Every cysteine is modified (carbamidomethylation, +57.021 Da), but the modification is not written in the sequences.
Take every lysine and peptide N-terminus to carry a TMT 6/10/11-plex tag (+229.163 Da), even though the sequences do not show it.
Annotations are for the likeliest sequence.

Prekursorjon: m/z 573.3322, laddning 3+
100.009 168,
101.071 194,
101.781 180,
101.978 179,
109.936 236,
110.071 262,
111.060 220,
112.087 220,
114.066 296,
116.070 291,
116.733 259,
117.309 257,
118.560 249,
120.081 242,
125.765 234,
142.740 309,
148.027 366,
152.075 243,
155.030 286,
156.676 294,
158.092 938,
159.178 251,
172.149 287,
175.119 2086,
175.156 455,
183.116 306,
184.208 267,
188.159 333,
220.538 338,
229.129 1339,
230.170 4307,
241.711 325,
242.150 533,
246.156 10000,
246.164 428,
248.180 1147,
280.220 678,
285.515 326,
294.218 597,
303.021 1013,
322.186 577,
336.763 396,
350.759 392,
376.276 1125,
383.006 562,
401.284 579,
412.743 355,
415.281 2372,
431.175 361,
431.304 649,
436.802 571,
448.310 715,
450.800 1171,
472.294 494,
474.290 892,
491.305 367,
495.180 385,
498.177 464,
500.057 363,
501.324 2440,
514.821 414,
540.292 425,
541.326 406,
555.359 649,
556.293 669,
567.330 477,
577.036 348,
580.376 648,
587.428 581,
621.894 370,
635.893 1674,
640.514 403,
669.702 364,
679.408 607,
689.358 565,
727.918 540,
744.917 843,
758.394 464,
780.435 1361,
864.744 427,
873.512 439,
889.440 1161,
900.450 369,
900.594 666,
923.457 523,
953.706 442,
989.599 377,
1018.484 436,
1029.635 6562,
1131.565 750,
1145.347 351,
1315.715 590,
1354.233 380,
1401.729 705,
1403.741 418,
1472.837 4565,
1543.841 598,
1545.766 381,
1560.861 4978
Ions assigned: y1 +R 175.119 | y2 +A 246.156 | y6 689.358 | y8 +AE 889.440 | y9 +E 1018.484 | y10 +L 1131.565 | b1 +K 587.428 | b1^2 294.218 | b2^2 +L 350.759 | b3^2 +E 415.281 | b4 +A 900.594 | b4^2 450.800 | b5 +E 1029.635 | b7^2 +LQ 635.893 | b8^2 +S 679.408 | b9 +D 1472.837 | y1-NH3 158.092 | y2-NH3 229.129 | b9-H2O^2 727.918 | parent-H2O^3 567.330 | int. LQ 242.150 | imm(Q) 101.071 | imm(R-NH3) 112.087 | intact tag 230.170
Rank 1: KLEAELQSDAR
P(correct): 99%
Modifications: only the fixed ones | Calculated monoisotopic mass: 1716.9776 Da | Precursor mass error: -1.6 ppm | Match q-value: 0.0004 | Protein's organism: Mus musculus | Precursor neutral mass: 1716.975 Da | Stretches of unproven order: L6-Q7

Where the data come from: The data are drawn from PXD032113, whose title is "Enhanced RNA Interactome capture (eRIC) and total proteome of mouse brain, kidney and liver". The sample was taken from Mus musculus. The sample: strain: C57BL/6J; genotype: wild type. Proteolysis was carried out with trypsin. Spectrometer: Orbitrap Fusion Lumos.